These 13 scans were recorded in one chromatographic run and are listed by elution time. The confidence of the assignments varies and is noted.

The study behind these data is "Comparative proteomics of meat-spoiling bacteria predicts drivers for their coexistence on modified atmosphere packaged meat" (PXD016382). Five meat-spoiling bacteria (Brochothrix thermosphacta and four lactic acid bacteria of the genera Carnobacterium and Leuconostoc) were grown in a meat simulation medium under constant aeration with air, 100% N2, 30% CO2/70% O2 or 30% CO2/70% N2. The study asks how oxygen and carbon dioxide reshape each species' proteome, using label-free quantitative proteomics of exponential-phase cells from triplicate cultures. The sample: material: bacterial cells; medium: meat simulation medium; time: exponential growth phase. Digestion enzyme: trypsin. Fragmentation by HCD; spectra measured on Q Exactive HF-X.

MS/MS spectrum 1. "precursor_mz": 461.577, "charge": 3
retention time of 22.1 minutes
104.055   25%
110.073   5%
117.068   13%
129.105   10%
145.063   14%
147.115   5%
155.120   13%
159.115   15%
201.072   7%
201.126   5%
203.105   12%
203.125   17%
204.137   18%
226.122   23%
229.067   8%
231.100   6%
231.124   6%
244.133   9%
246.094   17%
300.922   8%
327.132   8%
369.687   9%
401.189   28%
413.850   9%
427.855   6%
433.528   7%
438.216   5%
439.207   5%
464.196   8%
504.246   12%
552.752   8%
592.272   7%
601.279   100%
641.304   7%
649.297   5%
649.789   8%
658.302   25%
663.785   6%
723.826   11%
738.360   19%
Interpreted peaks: no assignments
Possible peptides: unknown

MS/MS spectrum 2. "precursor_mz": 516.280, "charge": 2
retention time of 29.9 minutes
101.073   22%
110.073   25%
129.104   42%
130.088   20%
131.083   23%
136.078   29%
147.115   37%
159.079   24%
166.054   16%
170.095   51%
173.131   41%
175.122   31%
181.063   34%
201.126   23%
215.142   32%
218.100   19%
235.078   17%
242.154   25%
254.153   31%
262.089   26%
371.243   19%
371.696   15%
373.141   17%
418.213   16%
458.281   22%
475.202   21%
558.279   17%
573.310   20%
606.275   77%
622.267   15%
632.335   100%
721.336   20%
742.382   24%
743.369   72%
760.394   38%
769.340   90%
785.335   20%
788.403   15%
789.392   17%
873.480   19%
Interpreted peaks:
- y1, 147.115
- y5, 632.335
- y6, 760.394
- y7, 873.480
- b2, 159.079
- y1-H2O, 129.104
- y1-NH3, 130.088
- y6-H2O, 742.382
- y6-NH3, 743.369
- y6-H2O²⁺, 371.696
- b3-H2O, 254.153
- a2, 131.083
- internal-QN[Deamidated]E, 373.141
- immonium Q, 101.073
Possible peptides:
- ASLQN[Deamidated]EQIK 85%
- ASLQNEQ[Deamidated]IK 5%
Molecular formula: C43H74N12O17 | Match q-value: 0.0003

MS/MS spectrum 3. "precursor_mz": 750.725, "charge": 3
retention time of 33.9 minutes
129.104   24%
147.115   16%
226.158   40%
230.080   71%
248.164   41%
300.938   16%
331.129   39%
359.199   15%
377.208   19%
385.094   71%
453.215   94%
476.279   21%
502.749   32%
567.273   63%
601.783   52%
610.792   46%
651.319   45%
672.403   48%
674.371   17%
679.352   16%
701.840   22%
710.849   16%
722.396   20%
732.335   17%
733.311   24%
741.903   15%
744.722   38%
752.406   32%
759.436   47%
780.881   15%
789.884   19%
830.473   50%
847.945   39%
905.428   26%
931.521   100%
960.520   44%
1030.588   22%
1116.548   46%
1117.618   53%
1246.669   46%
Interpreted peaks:
- y1, 147.115
- y2, 248.164
- y3, 377.208
- y4, 476.279
- y6, 672.403
- y7, 759.436
- y8, 830.473
- y9, 931.521
- y10, 1030.588
- y11, 1117.618
- y12, 1246.669
- y14²⁺, 741.903
- y16²⁺, 847.945
- y18²⁺, 960.520
- b2, 230.080
- b3, 331.129
- b8, 905.428
- b8²⁺, 453.215
- b9²⁺, 502.749
- b10²⁺, 567.273
- b11²⁺, 610.792
- b13²⁺, 710.849
- b15²⁺, 789.884
- y1-H2O, 129.104
- y3-H2O, 359.199
- b11-H2O²⁺, 601.783
- b12-H2O²⁺, 651.319
- b13-H2O²⁺, 701.840
- b15-H2O²⁺, 780.881
- p-H2O³⁺, 744.722
- internal-PK, 226.158
- internal-PKPN[Deamidated]HV, 674.371
Possible peptides:
- NDTPKPN[Deamidated]HVESVTASPVVETK 98%
Molecular formula: C96H156N26O36 | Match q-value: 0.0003 | From protein: Biotin carboxyl carrier protein of acetyl-CoA carboxylase (accB, A0A5F0ME15) | Protein's organism: Carnobacterium divergens

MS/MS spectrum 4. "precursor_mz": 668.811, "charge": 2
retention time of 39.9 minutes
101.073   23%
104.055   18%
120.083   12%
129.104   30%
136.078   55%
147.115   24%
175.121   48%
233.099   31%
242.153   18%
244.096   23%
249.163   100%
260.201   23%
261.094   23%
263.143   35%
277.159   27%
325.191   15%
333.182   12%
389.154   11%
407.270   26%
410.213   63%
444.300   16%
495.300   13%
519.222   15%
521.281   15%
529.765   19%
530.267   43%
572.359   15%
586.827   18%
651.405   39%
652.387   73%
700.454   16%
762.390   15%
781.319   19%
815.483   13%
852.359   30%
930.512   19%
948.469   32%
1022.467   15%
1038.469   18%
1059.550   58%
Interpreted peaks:
- y1, 147.115
- y3, 333.182
- y7, 762.390
- y8, 948.469
- b2, 261.094
- b3, 389.154
- y1-H2O, 129.104
- y9-H2O²⁺, 529.765
- a2, 233.099
- immonium Q, 101.073
- immonium M, 104.055
- immonium F, 120.083
Possible peptides:
- MEQWN[Ammonia-loss]GFKGEK 65%

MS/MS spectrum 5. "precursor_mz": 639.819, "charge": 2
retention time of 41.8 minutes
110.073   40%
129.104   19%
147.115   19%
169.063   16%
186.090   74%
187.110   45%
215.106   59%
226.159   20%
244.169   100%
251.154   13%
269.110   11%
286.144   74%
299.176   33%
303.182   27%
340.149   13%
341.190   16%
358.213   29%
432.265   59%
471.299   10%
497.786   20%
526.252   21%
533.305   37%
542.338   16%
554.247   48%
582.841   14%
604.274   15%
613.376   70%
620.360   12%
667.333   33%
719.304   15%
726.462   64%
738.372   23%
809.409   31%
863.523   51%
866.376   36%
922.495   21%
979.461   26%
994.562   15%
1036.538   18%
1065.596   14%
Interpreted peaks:
- y2, 303.182
- y5, 604.274
- y6, 719.304
- y7, 866.376
- y8, 979.461
- b2, 186.090
- b3, 299.176
- b2-NH3, 169.063
Possible peptides:
- GQILFDEGDQR picked at isotope +1 99%
Molecular formula: C54H84N16O20 | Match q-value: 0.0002

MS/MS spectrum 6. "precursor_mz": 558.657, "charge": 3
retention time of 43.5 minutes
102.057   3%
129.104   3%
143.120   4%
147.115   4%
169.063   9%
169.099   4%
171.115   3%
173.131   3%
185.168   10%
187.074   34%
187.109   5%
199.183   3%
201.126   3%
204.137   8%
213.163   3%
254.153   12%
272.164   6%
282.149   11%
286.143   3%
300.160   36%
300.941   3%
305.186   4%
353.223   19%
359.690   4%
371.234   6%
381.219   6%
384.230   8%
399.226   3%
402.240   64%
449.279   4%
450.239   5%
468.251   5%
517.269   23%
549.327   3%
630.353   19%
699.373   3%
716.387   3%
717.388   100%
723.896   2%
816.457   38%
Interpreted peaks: no assignments
Possible peptides: not identified

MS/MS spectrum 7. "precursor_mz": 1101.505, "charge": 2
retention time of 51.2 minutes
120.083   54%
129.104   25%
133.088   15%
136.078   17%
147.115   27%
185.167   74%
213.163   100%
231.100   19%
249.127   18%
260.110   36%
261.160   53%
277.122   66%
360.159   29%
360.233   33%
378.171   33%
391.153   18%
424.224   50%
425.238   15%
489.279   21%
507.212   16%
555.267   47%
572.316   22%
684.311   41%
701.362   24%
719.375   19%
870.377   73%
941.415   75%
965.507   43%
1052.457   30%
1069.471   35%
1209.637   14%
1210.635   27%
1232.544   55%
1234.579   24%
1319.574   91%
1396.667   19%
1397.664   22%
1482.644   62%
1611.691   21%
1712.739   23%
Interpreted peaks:
- y1, 147.115
- y2, 261.160
- y3, 424.224
- y4, 555.267
- y5, 684.311
- y7, 870.377
- y8, 941.415
- y9, 1069.471
- y10, 1232.544
- y11, 1319.574
- y12, 1482.644
- y13, 1611.691
- y14, 1712.739
- b2, 213.163
- b3, 360.233
- b4, 489.279
- b6, 719.375
- y1-H2O, 129.104
- y9-NH3, 1052.457
- b5-H2O, 572.316
- b6-H2O, 701.362
- a2, 185.167
- internal-ET, 231.100
- internal-FE-CO, 249.127
- internal-FE, 277.122
- internal-FET-H2O, 360.159
- internal-FET, 378.171
- internal-FETE, 507.212
- immonium F, 120.083
- immonium Y, 136.078
Possible peptides:
- LVFETEYSYQAGEEMYNK picked at isotope +1 99%
Molecular formula: C99H141N21O34S | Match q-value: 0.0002 | From protein: Catabolite control protein A (ccpA, A0A4R9CF12) | Protein's organism: Carnobacterium divergens

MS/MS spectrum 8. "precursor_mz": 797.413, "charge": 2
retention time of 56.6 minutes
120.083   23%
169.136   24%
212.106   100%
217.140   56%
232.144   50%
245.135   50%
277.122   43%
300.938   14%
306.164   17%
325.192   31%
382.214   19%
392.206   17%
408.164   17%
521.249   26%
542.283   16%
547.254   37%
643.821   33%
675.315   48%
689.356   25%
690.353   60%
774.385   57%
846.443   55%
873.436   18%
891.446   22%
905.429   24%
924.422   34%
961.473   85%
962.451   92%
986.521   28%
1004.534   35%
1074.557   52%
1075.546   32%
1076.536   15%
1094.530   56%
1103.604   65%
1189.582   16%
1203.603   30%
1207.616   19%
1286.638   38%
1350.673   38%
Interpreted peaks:
- y2, 306.164
- y8, 924.422
- y10, 1094.530
- y11, 1207.616
Possible peptides:
- ESGLLGLSEISSDMR 75%

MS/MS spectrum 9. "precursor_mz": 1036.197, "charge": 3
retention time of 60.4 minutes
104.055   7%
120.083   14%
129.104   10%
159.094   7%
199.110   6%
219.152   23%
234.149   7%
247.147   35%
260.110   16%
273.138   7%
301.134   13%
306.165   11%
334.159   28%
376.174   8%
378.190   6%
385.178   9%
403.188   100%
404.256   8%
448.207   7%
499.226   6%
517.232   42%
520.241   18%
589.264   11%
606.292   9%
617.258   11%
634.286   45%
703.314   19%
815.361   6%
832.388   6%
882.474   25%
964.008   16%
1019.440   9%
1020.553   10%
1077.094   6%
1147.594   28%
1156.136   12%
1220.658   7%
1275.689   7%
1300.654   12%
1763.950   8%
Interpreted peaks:
- y2, 234.149
- y4, 404.256
- y12, 1147.594
- y13, 1275.689
- y17, 1763.950
- y17²⁺, 882.474
- y18²⁺, 964.008
- y19²⁺, 1020.553
- y20²⁺, 1077.094
- y22²⁺, 1156.136
- y23²⁺, 1220.658
- b2, 247.147
- b3, 378.190
- y1-H2O, 129.104
- a2, 219.152
- internal-PMF, 376.174
- immonium M, 104.055
- immonium F, 120.083
Possible peptides:
- VFMQC[Carbamidomethyl]EGTLLYPMFIKPANMGSSVGISK picked at isotope +1 90%
Molecular formula: C139H221N33O39S4 | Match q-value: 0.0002 | From protein: D-alanine--D-alanine ligase (ddl, A0A5F0MGW6) | Protein's organism: Carnobacterium divergens

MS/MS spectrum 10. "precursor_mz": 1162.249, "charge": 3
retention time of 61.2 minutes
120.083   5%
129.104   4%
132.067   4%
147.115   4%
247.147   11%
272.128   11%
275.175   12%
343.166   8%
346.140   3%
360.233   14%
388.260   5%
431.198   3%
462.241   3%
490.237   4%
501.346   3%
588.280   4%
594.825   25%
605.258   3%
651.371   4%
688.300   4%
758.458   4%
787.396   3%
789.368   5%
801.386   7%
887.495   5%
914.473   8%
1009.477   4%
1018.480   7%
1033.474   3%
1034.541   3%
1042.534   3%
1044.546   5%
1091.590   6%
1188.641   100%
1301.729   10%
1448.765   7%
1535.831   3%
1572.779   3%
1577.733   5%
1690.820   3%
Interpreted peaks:
- y1, 147.115
- y3, 275.175
- y4, 388.260
- y5, 501.346
- y7, 758.458
- y8, 887.495
- y10, 1091.590
- y11, 1188.641
- y11²⁺, 594.825
- y12, 1301.729
- y12²⁺, 651.371
- y14, 1535.831
- b3, 272.128
- b4, 343.166
- b5, 490.237
- b11, 1033.474
- b16, 1577.733
- b16²⁺, 789.368
- b17, 1690.820
- b21²⁺, 1018.480
- y1-H2O, 129.104
- b21-H2O²⁺, 1009.477
- a5, 462.241
- internal-GSNS, 346.140
- internal-PGFE, 431.198
- internal-PGFEEQ, 688.300
- immonium F, 120.083
Possible peptides:
- DGVAFDGGKGENTSLELGSNSFIPGFEEQLIGAK picked at isotope +1 85%
- DGVAFDGGKGENTSLELGSN[Deamidated]SFIPGFEEQLIGAK 15%
Molecular formula: C153H235N39O54 | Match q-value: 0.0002 | From protein: Trigger factor (tig, A0A4R9CHU2) | Protein's organism: Carnobacterium divergens

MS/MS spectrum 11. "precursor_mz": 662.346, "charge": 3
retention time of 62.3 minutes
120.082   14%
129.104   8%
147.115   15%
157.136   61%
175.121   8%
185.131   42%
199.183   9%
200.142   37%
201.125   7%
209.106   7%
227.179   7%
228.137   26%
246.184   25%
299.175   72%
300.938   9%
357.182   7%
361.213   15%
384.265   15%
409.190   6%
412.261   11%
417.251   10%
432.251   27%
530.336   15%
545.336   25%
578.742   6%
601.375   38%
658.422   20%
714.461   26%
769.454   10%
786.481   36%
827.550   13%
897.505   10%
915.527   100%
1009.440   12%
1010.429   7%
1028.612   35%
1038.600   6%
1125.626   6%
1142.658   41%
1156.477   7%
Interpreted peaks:
- y1, 175.121
- y3, 417.251
- y4, 530.336
- y5, 601.375
- y6, 714.461
- y7, 827.550
- b2, 209.106
- b4, 409.190
- b10, 1009.440
- b11, 1156.477
- b11²⁺, 578.742
Possible peptides:
- AHEAIEDDAGM[Oxidation]LLAILER picked at isotope +2 99%
Molecular formula: C84H139N23O30S | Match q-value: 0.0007

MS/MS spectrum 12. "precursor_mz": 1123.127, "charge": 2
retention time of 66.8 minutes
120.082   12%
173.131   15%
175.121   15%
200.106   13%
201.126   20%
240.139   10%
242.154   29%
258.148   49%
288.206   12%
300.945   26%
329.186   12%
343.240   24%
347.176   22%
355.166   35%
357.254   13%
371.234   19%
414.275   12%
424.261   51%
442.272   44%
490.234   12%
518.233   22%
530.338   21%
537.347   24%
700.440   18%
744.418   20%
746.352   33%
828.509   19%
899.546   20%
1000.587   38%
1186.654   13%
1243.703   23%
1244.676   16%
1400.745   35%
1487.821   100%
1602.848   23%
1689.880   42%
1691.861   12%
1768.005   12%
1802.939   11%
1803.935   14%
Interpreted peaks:
- y1, 175.121
- y2, 288.206
- y4, 530.338
- y6, 700.440
- y7, 828.509
- y8, 899.546
- y9, 1000.587
- y10, 1186.654
- y11, 1243.703
- y13, 1487.821
- y13²⁺, 744.418
- y14, 1602.848
- y15, 1689.880
- y16, 1802.939
- b2, 201.126
- b3, 258.148
- b4, 371.234
- b5, 442.272
- b3-H2O, 240.139
- b5-H2O, 424.261
- b6-H2O, 537.347
- a2, 173.131
- a4, 343.240
- a5, 414.275
- internal-AQ, 200.106
- internal-GIA, 242.154
- immonium F, 120.082
- y16+i, 1803.935
Possible peptides:
- TVGIAISDPFGWTAQGIEIIR picked at isotope +1 99%
Molecular formula: C103H162N26O30 | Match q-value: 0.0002

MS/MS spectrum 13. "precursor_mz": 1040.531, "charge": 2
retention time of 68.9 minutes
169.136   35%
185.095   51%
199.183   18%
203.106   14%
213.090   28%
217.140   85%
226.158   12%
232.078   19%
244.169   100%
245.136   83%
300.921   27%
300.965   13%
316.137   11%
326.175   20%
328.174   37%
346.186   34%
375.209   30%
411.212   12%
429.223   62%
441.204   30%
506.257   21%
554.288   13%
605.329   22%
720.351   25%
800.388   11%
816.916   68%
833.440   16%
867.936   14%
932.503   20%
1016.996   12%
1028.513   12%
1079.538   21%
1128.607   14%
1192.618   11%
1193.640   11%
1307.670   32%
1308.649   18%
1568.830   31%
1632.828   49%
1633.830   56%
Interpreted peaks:
- y2, 244.169
- y3, 375.209
- y4, 506.257
- y5, 605.329
- y6, 720.351
- y7, 833.440
- y8, 932.503
- y9, 1079.538
- y10, 1192.618
- y11, 1307.670
- y14, 1632.828
- y14²⁺, 816.916
- b2, 245.136
- b3, 346.186
- y2-H2O, 226.158
- y14-CH4SO, 1568.830
- b3-H2O, 328.174
- b4-H2O, 429.223
- a2, 217.140
- internal-PD-CO, 185.095
- internal-TT, 203.106
- internal-PD, 213.090
- internal-PDI, 326.175
- internal-PDID, 441.204
- internal-PDIDL, 554.288
- y14+i, 1633.830
Possible peptides:
- IMTTPDIDLM[Oxidation]VLDVMMPK picked at isotope +1 99%
Molecular formula: C90H155N19O28S4 | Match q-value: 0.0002 | From protein: DNA-binding response regulator (CKN69_02340, A0A2R8A4P0) | Protein's organism: Carnobacterium divergens